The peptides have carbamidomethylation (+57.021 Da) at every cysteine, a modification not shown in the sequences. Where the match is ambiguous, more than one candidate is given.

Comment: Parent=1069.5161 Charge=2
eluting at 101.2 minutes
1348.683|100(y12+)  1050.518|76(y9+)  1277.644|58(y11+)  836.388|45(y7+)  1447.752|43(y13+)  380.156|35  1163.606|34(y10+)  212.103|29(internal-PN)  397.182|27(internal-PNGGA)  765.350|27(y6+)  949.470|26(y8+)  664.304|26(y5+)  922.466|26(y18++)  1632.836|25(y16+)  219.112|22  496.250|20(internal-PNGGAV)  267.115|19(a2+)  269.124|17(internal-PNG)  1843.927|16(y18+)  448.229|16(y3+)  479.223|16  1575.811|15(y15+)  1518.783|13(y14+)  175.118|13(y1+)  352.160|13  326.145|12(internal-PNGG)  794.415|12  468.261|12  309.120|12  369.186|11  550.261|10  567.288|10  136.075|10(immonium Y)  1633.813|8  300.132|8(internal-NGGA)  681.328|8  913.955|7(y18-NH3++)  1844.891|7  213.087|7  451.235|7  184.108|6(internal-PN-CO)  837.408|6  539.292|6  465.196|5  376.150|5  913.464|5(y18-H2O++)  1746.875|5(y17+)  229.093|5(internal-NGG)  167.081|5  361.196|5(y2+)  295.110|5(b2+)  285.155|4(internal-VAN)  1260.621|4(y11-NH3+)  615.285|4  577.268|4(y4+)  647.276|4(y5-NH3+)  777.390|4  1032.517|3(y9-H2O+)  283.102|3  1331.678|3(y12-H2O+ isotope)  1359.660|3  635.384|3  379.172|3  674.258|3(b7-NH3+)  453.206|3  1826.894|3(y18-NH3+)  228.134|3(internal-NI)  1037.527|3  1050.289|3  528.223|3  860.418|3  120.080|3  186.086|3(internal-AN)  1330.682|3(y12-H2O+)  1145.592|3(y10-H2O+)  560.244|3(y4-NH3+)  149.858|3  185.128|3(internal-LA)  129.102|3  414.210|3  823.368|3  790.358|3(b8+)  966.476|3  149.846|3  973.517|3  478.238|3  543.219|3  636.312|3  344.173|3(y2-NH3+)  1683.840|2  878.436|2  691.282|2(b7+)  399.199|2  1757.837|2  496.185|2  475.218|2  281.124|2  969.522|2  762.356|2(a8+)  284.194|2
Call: YMPNGGAVANITLATSESWR
Estimated probability: 0.99
Modifications: none | Formula: C93H144N26O30S | Calculated monoisotopic mass: 2137.0262 Da | Explained intensity: 72% | Precursor neutral mass: 2137.018 Da

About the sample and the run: Digest: trypsin. Spectra were recorded on Q Exactive using HCD fragmentation.